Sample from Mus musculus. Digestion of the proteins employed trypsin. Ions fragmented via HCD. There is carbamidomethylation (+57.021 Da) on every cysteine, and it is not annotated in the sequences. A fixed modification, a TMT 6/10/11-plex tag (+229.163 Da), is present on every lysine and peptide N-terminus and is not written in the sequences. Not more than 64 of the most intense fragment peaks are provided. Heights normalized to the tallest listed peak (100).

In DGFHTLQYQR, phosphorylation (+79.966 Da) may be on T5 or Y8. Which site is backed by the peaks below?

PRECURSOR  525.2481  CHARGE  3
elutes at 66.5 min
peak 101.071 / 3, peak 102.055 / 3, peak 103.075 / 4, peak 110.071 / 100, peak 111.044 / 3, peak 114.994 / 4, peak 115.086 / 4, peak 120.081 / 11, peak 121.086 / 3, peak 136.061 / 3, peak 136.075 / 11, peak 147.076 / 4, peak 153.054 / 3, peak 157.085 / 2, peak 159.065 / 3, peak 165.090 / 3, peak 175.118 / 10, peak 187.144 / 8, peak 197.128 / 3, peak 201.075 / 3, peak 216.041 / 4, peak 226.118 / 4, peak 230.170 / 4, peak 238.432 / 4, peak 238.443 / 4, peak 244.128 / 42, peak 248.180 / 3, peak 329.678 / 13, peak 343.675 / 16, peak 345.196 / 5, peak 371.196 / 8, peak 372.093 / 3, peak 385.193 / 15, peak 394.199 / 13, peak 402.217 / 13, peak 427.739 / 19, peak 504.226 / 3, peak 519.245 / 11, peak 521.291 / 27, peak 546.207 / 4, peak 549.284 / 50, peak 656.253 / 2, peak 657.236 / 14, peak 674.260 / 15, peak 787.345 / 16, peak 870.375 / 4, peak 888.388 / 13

site: Y8 | peptide: DGFHTLQY[Phospho]QR. Ion evidence (b5^2 at 394.199, y4 at 674.260 and y5 at 787.345) fits Y8, not T5.

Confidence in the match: 99%
Peaks accounted for: y1 at 175.12, y3 at 546.21, y4 at 674.26, y5 at 787.35, y6 at 888.39, b1 at 345.20, b2 at 402.22, b3 at 549.28, b4^2 at 343.68, b5^2 at 394.20, y4-H2O at 656.25, y4-NH3 at 657.24, y6-H2O at 870.38, y7-H2O^2 at 504.23, b5-H2O^2 at 385.19, a3 at 521.29, prec-H2O^3 at 519.25, internal-QY[Phospho] at 372.09, imm(Q) at 101.07, imm(H) at 110.07, imm(F) at 120.08, imm(Y) at 136.08, imm(Y(ph)) at 216.04, cleaved tag at 230.17, imm(F) isotope at 121.09